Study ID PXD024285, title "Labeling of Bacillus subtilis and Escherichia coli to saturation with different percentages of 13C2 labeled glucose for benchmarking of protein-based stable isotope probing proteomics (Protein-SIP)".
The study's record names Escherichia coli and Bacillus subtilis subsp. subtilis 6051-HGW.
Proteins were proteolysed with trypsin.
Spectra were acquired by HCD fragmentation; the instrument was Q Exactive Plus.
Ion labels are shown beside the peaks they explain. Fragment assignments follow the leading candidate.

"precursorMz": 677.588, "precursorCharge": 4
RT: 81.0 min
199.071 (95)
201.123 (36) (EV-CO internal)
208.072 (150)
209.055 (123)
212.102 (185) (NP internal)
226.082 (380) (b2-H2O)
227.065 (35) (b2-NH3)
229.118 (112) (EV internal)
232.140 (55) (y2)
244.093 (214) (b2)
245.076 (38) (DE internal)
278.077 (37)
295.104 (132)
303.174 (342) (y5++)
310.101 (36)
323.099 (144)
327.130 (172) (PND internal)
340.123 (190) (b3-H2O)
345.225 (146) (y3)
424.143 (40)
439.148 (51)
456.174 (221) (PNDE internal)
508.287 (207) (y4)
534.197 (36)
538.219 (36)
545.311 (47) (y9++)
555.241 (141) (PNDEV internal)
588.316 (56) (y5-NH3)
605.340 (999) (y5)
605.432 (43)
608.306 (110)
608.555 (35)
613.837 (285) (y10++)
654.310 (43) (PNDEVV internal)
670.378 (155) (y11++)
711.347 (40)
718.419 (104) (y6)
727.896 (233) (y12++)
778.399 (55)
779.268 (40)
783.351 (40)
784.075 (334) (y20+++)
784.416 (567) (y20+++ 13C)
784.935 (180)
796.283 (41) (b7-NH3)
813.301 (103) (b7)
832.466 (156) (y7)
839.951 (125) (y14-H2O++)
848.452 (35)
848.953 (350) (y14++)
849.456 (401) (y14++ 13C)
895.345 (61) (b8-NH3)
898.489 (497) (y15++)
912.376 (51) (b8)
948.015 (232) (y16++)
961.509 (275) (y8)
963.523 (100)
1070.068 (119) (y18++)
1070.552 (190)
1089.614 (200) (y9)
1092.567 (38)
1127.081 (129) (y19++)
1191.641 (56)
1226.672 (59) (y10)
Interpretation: ENNPNDEVVELDLHKENLPYLGR, confident, 99%
Theoretical neutral mass: 2706.3249 Da
Explained intensity: 81%
Bonds covered: 18 of 22
Source protein: FMN-dependent NADH:quinone oxidoreductase 1 (azoR1, O35022)
Neutral mass: 2706.323 Da
Order taken from the database: E1-N2, D6-E7, E10-L11, G22-R23